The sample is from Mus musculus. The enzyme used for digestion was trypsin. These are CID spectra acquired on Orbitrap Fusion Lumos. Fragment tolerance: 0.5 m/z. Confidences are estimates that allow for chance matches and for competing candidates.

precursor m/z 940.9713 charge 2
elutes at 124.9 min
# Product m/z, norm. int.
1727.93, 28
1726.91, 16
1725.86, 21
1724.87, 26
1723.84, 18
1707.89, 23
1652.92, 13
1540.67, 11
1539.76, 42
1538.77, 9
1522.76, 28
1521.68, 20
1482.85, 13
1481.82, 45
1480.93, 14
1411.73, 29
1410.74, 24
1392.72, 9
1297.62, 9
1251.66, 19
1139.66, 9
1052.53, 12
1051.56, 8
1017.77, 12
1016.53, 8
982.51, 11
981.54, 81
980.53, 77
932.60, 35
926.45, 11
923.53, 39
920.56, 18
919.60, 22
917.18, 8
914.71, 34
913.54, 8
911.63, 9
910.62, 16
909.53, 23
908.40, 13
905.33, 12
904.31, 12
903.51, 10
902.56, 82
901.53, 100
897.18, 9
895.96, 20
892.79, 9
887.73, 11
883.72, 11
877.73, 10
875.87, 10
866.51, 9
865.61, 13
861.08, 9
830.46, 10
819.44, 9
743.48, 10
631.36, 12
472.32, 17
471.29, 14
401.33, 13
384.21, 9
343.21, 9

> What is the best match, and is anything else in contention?
[TMT6plex]-IQC[Carbamidomethyl]SFDASGTLAPER
Confidence in the match: 99%

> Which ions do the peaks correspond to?
343.21 b1; 384.21 y3-NH3; 401.33 y3; 471.29 b2; 472.32 y4; 631.36 b3; 743.48 y7; 830.46 y8; 865.61 b5; 866.51 b5+i; 901.53 y9; 980.53 b6; 1016.53 y10; 1051.56 b7; 1392.72 b11-NH3 or y13-H2O; 1410.74 y13; 1480.93 b12; 1521.68 y14-NH3; 1538.77 y14

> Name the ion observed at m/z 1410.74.
At m/z 1410.74: y13, corresponding to the last 13 residues (CSFDASGTLAPER), charge 1+.

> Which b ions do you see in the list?
b1, b2, b3, b5, b6, b7 and b12.